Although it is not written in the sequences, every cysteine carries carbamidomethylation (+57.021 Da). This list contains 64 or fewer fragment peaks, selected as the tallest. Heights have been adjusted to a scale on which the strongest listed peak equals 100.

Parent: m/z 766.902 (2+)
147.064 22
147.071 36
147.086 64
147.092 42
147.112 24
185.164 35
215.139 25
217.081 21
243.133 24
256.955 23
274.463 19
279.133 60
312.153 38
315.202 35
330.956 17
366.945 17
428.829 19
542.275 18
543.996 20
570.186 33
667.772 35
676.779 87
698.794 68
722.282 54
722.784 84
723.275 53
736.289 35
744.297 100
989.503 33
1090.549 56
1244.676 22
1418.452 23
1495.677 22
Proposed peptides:
#1 IESITGQFLNDPAK [fairly high, 90%]
Molecular formula: C68H109N17O23
Matched intensity: 19%
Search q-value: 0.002
Measured neutral mass: 1531.789 Da
Peak labels:
mz,ion
147.112,y1
215.139,a2
243.133,b2
312.153,b3-H2O
315.202,y3
989.503,y9
1090.549,y10

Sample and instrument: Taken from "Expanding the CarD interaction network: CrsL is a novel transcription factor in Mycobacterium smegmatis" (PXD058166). The biological source of the sample is Mycolicibacterium smegmatis. Experimental condition: material: cells; genotype: wild type (untagged); time: stationary phase (24 h); medium: Middlebrook 7H9 with 0.2% glycerol and 0.05% Tween 80; extract: anti-FLAG immunoprecipitation eluate. The digestion used trypsin. Note that the data were acquired on Orbitrap Fusion Lumos with HCD fragmentation.